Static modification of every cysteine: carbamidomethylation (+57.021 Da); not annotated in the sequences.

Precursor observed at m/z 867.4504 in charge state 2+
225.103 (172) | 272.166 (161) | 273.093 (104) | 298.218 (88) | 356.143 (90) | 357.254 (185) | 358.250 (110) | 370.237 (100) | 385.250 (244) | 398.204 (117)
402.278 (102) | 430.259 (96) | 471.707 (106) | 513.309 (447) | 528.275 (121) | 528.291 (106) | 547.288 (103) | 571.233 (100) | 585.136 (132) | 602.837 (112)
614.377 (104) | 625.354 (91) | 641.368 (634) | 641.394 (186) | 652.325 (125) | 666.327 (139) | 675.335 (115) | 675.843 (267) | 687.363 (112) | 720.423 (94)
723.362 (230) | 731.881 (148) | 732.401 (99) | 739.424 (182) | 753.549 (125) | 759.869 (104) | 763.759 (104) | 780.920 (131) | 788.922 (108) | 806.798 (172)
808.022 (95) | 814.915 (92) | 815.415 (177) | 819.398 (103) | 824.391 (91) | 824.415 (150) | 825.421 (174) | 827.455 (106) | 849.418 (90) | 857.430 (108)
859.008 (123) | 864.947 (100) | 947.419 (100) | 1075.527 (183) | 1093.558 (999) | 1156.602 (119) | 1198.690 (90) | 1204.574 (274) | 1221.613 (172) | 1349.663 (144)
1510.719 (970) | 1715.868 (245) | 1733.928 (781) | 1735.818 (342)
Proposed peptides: {"SALLQQPTATATSESTK": "90%"}
Modifications: none
Chemical formula: C72H124N20O29
Theoretical neutral mass: 1732.8843 Da
Matched intensity: 39%
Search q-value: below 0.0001
Taxon: Arabidopsis thaliana
Observed mass: 1732.886 Da
Residues whose order the peaks leave open: S1-L3, P7-A9, T12-K17
Annotated peaks:
225.103 (172) ? | 272.166 (161) b3 | 273.093 (104) ? | 298.218 (88) int. ALL | 356.143 (90) ? | 357.254 (185) a4 | 358.250 (110) ? | 370.237 (100) ? | 385.250 (244) b4 | 398.204 (117) ?
402.278 (102) ? | 430.259 (96) ? | 471.707 (106) ? | 513.309 (447) b5 | 528.275 (121) ? | 528.291 (106) ? | 547.288 (103) y11++ | 571.233 (100) ? | 585.136 (132) ? | 602.837 (112) ?
614.377 (104) ? | 625.354 (91) ? | 641.368 (634) b6 | 641.394 (186) ? | 652.325 (125) y6 | 666.327 (139) y13-H2O++ | 675.335 (115) y13++ | 675.843 (267) ? | 687.363 (112) ? | 720.423 (94) b7-H2O
723.362 (230) y7 | 731.881 (148) y14++ | 732.401 (99) ? | 739.424 (182) ? | 753.549 (125) ? | 759.869 (104) ? | 763.759 (104) ? | 780.920 (131) ? | 788.922 (108) ? | 806.798 (172) ?
808.022 (95) ? | 814.915 (92) ? | 815.415 (177) ? | 819.398 (103) ? | 824.391 (91) ? | 824.415 (150) y8 | 825.421 (174) ? | 827.455 (106) ? | 849.418 (90) ? | 857.430 (108) ?
859.008 (123) ? | 864.947 (100) ? | 947.419 (100) ? | 1075.527 (183) y11-H2O | 1093.558 (999) y11 | 1156.602 (119) ? | 1198.690 (90) ? | 1204.574 (274) y12-NH3 | 1221.613 (172) y12 | 1349.663 (144) y13
1510.719 (970) ? | 1715.868 (245) ? | 1733.928 (781) ? | 1735.818 (342) ?

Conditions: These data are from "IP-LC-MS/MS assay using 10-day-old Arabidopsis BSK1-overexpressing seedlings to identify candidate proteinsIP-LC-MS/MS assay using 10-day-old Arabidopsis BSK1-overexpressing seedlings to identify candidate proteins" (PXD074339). The material is from Arabidopsis thaliana. Cleaved with trypsin. The spectra come from timsTOF Pro, and fragmentation was by CID.